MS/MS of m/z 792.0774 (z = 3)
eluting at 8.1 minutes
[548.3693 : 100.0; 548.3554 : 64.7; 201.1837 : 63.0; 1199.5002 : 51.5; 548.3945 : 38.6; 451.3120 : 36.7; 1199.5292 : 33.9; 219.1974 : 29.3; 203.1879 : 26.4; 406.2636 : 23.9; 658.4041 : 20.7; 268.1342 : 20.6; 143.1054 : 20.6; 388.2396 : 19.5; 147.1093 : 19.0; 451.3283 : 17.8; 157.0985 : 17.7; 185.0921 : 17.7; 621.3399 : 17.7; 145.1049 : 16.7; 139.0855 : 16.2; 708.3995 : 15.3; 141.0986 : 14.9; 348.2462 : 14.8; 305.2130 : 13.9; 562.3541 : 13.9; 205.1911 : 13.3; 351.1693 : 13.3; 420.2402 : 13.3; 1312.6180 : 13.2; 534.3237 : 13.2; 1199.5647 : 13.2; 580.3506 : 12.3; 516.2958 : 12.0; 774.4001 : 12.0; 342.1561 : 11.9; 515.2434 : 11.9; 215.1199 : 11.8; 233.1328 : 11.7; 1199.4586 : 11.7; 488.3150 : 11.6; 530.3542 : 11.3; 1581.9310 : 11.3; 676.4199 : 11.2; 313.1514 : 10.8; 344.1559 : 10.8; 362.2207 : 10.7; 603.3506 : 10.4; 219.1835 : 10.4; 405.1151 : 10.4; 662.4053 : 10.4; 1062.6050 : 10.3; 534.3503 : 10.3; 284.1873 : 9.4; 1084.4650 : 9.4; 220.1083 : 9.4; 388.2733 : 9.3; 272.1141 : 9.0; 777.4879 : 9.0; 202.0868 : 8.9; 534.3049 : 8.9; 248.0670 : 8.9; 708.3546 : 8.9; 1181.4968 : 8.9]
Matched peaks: 305.21 is whole tag; 406.26 is b1; 451.31 is y1; 515.24 is int(PSTTQ); 534.32 is b2; 548.37 is y2; 603.35 is b3-H2O; 621.34 is b3; 676.42 is y3; 777.49 is y4; 1062.61 is y7; 1181.50 is b8-H2O; 1199.53 is b8; 1312.62 is b9
Suggested sequence: (+304.21)-TQSSSC(+57.02)EDLPSTTQPK(+304.21)
Probability correct: 99%
Also possible: none
Molecular formula: C84[13C]14H164N26[15N]2O37S
Theoretical neutral mass: 2373.1943 Da
Mass error: +6.8 ppm
Bonds covered: 9 of 15
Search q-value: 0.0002
Protein: Calcium/calmodulin dependent serine protein kinase (Cask, A0A8I6APQ1)
Location: 579-594
Precursor neutral mass: 2373.210 Da
Residues the ladder does not order: S4-D8, P10-T12

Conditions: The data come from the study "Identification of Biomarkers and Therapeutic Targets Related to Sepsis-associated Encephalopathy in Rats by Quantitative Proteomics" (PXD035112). Source organism: Rattus norvegicus. For digestion, trypsin was used. Instrument = TripleTOF 5600.